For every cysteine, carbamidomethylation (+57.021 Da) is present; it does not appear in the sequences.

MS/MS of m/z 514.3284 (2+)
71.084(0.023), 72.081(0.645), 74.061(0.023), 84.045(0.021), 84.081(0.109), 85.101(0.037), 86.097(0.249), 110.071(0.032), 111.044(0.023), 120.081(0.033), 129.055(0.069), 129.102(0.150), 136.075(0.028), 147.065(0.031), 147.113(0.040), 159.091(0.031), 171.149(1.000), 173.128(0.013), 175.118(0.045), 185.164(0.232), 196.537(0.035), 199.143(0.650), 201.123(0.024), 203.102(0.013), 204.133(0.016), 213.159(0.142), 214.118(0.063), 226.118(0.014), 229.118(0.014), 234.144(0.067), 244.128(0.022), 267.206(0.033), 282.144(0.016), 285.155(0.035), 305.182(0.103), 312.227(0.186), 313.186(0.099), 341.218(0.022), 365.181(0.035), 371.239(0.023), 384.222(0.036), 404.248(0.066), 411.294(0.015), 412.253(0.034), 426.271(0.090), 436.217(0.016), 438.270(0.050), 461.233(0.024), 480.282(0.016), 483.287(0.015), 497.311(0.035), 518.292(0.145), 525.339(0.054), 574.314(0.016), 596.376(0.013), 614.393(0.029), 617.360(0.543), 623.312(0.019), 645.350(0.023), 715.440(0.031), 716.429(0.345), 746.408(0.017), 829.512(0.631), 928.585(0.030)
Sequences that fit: {"VVLVVNVASK": "99%"}
Formula: C47H86N12O13; Monoisotopic mass: 1026.6437 Da; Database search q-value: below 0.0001; From protein: Glutathione peroxidase (SMACR_06594, A0A8S8ZXK0); Position in protein: 86-95; Protein's organism: Sordaria macrospora; Neutral mass: 1026.642 Da
Peak assignments: {"y1": 147.11, "y2": 234.14, "y3": 305.18, "y4": 404.25, "y5": 518.29, "y6": 617.36, "y7": 716.43, "y8": 829.51, "y9": 928.59, "b2": 199.14, "b3": 312.23, "b4": 411.29, "y1-H2O": 129.10, "a2": 171.15, "int VL-CO": 185.16, "int VL": 213.16, "int VN": 214.12, "int NVA": 285.16, "int VVN": 313.19, "int VNVA": 384.22, "int VVNV": 412.25, "int LVVN": 426.27, "V immonium": 72.08, "K-NH3 immonium": 84.08, "L/I immonium": 86.10}

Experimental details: Source organism: Sordaria macrospora. Recorded for this sample: strain: R19027 (wild type); genotype: wild type; genome: PRJNA391581; material: mycelium; time: 7 days; medium: BMM liquid medium; method: trypsin digestion, pH 8. The digest was prepared with trypsin.